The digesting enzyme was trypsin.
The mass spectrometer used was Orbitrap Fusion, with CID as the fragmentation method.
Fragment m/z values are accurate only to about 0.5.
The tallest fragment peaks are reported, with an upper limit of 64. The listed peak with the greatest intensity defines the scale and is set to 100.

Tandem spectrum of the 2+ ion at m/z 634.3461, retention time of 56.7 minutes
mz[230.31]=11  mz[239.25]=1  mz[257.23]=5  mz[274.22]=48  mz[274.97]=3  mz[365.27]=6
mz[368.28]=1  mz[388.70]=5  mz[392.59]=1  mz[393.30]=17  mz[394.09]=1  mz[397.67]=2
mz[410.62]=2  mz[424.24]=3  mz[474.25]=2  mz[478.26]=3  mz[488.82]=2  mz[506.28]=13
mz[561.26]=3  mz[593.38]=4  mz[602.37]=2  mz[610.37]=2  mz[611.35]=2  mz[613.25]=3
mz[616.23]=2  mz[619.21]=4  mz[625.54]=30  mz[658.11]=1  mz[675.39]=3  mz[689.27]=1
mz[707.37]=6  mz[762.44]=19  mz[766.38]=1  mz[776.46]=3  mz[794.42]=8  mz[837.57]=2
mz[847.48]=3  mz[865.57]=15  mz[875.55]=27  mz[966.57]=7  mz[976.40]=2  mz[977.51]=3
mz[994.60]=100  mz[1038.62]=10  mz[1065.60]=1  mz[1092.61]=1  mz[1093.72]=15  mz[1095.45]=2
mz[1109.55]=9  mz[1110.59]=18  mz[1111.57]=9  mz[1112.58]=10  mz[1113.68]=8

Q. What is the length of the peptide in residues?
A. Residues: 9.

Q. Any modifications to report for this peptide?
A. Yes, it carries a TMT 6/10/11-plex tag on the N-terminus.

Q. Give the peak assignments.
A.
274.22,y2
474.25,y4
561.26,y5
675.39,y6
762.44,y7
875.55,y8
393.30,b1
506.28,b2
593.38,b3
707.37,b4
794.42,b5
865.57,b6
994.60,b7
1093.72,b8
257.23,y2-NH3
776.46,b5-H2O
847.48,b6-H2O
977.51,b7-NH3
365.27,a1
478.26,a2
966.57,a7
625.54,prec-H2O++

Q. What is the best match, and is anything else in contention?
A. {"[TMT6plex]-YISNSAEVR": "near certain"}